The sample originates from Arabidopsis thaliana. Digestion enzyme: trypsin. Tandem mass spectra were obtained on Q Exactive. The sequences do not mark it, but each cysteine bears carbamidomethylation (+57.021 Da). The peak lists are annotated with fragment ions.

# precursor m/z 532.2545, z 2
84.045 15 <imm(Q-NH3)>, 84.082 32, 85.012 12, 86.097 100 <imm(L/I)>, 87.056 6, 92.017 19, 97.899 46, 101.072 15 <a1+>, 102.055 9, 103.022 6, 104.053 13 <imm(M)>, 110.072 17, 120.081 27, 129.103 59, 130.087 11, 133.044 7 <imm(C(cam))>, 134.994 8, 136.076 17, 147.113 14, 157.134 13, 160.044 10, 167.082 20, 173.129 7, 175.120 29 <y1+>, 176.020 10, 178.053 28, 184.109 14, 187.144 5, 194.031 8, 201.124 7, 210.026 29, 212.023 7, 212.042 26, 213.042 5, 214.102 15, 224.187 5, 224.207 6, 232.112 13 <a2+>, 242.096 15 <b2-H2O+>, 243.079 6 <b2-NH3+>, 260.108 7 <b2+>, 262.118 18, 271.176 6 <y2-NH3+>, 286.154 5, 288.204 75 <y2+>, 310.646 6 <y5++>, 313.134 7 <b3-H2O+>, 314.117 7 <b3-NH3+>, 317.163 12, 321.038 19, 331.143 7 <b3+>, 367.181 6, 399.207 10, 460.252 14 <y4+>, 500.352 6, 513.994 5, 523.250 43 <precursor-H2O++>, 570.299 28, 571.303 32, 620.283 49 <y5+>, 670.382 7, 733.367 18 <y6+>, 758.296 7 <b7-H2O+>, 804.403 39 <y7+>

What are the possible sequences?
QMAICGDLR (high)